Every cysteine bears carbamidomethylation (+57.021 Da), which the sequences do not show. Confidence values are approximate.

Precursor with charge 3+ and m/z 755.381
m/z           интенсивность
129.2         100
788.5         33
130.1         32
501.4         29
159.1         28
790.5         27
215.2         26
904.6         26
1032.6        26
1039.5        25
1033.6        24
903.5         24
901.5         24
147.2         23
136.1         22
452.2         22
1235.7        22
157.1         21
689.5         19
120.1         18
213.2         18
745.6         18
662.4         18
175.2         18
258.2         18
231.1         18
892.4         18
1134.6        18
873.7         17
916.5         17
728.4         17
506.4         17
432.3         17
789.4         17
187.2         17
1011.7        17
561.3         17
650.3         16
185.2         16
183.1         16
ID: KVDSDKDGAITTEELTEWVK
Conf.: highly likely
Competing matches: VDSDKDGAITTEELTEWVKK (less likely)
Different peptides fit this precursor.
Chemical formula: C98H158N24O37
Monoisotopic mass: 2263.1220 Da
Backbone bonds with an ion: 11 of 19
Measured neutral mass: 2263.121 Da
Identified fragments for the first candidate: 129.2 is y1-H2O, 147.2 is y1, 159.1 is immonium W, 432.3 is y3, 506.4 is b10-H2O++, 561.3 is y4, 662.4 is y5, 745.6 is b14++, 788.5 is b7, 789.4 is b7 M+1, 904.6 is y7, 916.5 is b9, 1033.6 is y8, 1134.6 is y9, 1235.7 is y10

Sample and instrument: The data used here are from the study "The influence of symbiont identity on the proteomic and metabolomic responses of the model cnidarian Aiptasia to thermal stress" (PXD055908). Derived from Exaiptasia diaphana. Conditions of this sample: material: host tissue fraction (symbionts removed). Enzyme used for proteolysis: trypsin. Precursors were fragmented using HCD; instrument: Orbitrap Fusion Lumos. Fragment masses are of low resolution, good to about 0.5 m/z.